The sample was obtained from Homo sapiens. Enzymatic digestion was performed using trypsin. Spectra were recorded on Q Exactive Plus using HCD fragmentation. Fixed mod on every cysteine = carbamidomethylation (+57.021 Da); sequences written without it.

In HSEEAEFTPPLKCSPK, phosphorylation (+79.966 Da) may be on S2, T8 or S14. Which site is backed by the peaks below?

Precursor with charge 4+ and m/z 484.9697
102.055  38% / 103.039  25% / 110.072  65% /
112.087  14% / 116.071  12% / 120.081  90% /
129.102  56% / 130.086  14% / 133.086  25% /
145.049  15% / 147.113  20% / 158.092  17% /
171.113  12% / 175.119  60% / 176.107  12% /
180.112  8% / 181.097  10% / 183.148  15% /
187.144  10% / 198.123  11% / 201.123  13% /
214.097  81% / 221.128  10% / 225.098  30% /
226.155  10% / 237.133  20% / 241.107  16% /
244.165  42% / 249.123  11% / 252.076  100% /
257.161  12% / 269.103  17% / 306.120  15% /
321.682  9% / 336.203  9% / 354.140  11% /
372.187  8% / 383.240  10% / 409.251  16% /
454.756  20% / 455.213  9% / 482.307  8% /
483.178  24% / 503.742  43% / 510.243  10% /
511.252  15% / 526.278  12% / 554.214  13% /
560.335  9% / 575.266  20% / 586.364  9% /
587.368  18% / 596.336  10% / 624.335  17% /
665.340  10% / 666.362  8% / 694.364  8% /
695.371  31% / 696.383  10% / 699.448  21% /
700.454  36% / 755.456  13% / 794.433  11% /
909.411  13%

The modified residue is S14: HSEEAEFTPPLKCS[Phospho]PK. y7(2+) at 455.213 and y8(2+) at 503.742 can be explained by S14 but not by T8. Supporting ion data: b2 at 225.098, b4 at 483.178 and y8(2+) at 503.742. Fit: S14, not S2.

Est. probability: 0.99
Explained peaks: 147.113 y1; 244.165 y2; 455.213 y7(2+); 503.742 y8(2+); 225.098 b2; 354.140 b3; 483.178 b4; 554.214 b5; 129.102 y1-18; 130.086 y1-17; 226.155 y2-18; 454.756 y8-98(2+); 102.055 imm. E; 110.072 imm. H; 120.081 imm. F